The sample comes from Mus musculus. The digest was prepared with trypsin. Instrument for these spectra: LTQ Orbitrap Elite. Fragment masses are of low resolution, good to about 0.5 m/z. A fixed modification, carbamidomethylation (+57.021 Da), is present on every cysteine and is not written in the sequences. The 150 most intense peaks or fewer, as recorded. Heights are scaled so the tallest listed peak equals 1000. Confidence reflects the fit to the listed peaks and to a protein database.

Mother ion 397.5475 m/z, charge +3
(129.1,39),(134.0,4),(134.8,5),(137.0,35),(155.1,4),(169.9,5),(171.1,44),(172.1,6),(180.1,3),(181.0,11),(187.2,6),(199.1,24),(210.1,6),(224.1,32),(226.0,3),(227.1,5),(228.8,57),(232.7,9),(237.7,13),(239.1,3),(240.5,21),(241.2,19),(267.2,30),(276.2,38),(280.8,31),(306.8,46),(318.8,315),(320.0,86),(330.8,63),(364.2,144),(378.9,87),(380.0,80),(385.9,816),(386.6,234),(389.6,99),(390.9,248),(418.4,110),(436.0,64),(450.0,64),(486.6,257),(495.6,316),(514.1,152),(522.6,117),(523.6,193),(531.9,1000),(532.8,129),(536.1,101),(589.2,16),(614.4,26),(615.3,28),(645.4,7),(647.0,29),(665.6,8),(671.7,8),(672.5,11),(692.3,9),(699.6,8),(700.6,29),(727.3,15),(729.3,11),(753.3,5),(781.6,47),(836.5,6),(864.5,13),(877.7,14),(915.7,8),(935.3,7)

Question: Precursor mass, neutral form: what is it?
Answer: 1189.621 Da. Working: subtract the proton mass 1.00728 from the m/z, then multiply by 3.

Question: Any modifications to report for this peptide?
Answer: None to report.

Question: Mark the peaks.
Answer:
  276.2 y2
  614.4 y5
  364.2 y6^2
  531.9 y9^2
  389.6 b7^2
  129.1 y1-18
  514.1 b9-18^2 or b9-17^2
  522.6 b9^2 or y9-18^2

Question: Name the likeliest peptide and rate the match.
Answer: KPTHLNSHEK, confident

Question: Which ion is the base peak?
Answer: The peak at m/z 531.9 comes from y9^2, that is, the last 9 residues (PTHLNSHEK), charge 2+.

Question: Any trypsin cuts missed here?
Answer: No missed cleavages.

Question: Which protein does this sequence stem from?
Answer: Centromere protein C (Cenpc, P49452), residues 761 to 770.

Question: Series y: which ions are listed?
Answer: y2, y5, y6 and y9.